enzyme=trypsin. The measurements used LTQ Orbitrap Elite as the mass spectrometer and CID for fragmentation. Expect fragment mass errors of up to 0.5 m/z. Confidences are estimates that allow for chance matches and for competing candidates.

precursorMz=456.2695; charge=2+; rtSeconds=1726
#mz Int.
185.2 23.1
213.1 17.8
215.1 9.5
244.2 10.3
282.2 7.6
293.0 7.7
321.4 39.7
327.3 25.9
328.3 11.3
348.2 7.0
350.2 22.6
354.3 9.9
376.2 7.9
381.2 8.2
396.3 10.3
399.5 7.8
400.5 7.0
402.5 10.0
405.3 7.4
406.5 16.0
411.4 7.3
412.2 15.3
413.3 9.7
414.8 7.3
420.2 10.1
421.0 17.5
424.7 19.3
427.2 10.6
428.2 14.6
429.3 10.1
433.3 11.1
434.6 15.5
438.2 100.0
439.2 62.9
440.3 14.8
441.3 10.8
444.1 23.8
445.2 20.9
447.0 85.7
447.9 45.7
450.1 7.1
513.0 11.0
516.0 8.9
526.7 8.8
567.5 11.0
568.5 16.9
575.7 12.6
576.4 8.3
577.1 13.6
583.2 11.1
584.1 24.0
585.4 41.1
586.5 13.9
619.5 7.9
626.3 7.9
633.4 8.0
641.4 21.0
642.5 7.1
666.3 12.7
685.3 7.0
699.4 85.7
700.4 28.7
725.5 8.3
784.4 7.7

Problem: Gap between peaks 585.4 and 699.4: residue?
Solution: With a residue mass of 114.0, asparagine (N) matches the gap of 114.0.

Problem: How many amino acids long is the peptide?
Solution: Number of residues: 8.

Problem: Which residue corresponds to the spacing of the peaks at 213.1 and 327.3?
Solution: Observed 114.2, residue mass 114.0, matched to asparagine (N).

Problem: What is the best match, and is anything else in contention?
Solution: VINPNNLK
Chance of being right: 85%
Close rivals: another sequence or form (confidence 15%)

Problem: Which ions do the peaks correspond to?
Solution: a2 at 185.2, b2 at 213.1, b3 at 327.3, y6 2+ at 350.2, parent-H2O 2+ at 447.0, y5 at 585.4, y5 M+1 at 586.5, y6 at 699.4, y6 M+1 at 700.4

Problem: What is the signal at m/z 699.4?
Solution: The annotation at m/z 699.4 is y6, which stands for the last 6 residues (NPNNLK), charge 1+.